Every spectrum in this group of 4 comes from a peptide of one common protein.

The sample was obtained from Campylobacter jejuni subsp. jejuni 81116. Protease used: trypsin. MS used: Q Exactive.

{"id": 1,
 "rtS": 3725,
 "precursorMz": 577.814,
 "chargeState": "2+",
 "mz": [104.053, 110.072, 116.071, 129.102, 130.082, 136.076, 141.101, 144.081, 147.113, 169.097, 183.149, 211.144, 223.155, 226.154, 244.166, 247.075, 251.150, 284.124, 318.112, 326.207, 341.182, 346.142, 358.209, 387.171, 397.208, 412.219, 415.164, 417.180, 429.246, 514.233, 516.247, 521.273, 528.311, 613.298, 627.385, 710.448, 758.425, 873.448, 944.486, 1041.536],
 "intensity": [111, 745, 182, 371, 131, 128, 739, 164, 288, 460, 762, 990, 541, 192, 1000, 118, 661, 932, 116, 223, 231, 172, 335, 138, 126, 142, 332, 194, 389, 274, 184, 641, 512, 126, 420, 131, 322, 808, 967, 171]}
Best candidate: LPADMVVANPK, 99%
Peak annotations: 147.11 -> y1+, 244.17 -> y2+, 358.21 -> y3+, 429.25 -> y4+, 528.31 -> y5+, 627.39 -> y6+, 758.43 -> y7+, 873.45 -> y8+, 944.49 -> y9+, 1041.54 -> y10+, 521.27 -> y10++, 211.14 -> b2+, 397.21 -> b4+, 129.10 -> y1-H2O+, 226.15 -> y2-H2O+, 341.18 -> y3-NH3+, 412.22 -> y4-NH3+, 183.15 -> a2+, 141.10 -> int PA-CO, 169.10 -> int PA, 247.08 -> int DM, 284.12 -> int PAD, 318.11 -> int ADM, 346.14 -> int DMV, 415.16 -> int PADM, 417.18 -> int ADMV, 514.23 -> int PADMV, 613.30 -> int PADMVV, 104.05 -> Imm-M

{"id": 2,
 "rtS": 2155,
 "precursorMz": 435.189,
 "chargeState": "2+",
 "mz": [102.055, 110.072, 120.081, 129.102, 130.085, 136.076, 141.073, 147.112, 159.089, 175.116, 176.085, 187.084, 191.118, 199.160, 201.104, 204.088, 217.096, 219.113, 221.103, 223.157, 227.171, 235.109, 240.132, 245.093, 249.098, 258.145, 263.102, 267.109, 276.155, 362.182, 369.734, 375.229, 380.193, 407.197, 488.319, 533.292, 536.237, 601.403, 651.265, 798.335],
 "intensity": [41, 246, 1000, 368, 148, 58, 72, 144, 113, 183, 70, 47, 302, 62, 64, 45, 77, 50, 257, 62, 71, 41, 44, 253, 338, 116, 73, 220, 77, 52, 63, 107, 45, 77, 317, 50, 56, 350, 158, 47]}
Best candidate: AFDEMEK, 99%
Peak annotations: 147.11 -> y1+, 276.16 -> y2+, 407.20 -> y3+, 536.24 -> y4+, 651.27 -> y5+, 798.34 -> y6+, 219.11 -> b2+, 129.10 -> y1-H2O+, 130.09 -> y1-NH3+, 258.15 -> y2-H2O+, 201.10 -> b2-H2O+, 191.12 -> a2+, 102.06 -> Imm-E, 120.08 -> Imm-F

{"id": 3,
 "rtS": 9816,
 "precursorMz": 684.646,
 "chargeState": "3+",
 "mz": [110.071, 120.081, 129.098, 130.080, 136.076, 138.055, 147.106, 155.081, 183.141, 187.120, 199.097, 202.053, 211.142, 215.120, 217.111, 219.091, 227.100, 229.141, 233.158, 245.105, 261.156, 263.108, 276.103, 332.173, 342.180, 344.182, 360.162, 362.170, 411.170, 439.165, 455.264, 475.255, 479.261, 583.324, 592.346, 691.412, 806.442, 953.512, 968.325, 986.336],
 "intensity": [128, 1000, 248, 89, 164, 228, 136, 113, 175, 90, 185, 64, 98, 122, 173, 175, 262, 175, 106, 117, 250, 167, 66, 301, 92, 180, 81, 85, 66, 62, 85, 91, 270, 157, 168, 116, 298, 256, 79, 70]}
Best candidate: AM(ox)GYSEDDTLFDVLFANK, 99%
Peak annotations: 261.16 -> y2+, 479.26 -> y4+, 592.35 -> y5+, 691.41 -> y6+, 806.44 -> y7+, 953.51 -> y8+, 276.10 -> b3+, 439.17 -> b4+, 986.34 -> b9+, 155.08 -> b2-CH4SO+, 968.33 -> b9-H2O+, 411.17 -> a4+, 362.17 -> int FDV, 475.26 -> int LFDV, 120.08 -> Imm-F, 136.08 -> Imm-Y

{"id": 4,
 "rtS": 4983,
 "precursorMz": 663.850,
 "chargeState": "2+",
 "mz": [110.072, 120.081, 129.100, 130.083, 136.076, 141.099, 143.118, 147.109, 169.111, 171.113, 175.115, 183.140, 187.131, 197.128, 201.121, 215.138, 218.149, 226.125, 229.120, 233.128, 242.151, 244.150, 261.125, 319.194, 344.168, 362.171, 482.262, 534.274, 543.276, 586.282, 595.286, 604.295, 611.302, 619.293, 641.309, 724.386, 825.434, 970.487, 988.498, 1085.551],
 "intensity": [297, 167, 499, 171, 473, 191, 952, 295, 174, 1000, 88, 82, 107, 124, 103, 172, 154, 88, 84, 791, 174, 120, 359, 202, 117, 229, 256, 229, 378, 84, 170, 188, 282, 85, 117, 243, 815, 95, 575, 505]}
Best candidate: GLAPYTLEYTAK, 99%
Peak annotations: 218.15 -> y2+, 319.19 -> y3+, 482.26 -> y4+, 611.30 -> y5+, 724.39 -> y6+, 825.43 -> y7+, 988.50 -> y8+, 1085.55 -> y9+, 543.28 -> y9++, 171.11 -> b2+, 242.15 -> b3+, 201.12 -> y2-NH3+, 970.49 -> y8-H2O+, 534.27 -> y9-H2O++, 143.12 -> a2+, 197.13 -> int TL-H2O, 215.14 -> int TL, 233.13 -> int PY-CO, 261.13 -> int PY, 362.17 -> int PYT, 604.30 -> int PYTLE, 136.08 -> Imm-Y

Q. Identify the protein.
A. Periplasmic nitrate reductase (napA, A8FLJ3).

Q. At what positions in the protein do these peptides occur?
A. AFDEMEK (120-126), GLAPYTLEYTAK (369-380), LPADMVVANPK (472-482), AMGYSEDDTLFDVLFANK (639-656).

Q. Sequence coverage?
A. The coverage comes to 48 of 924 residues, or 5%.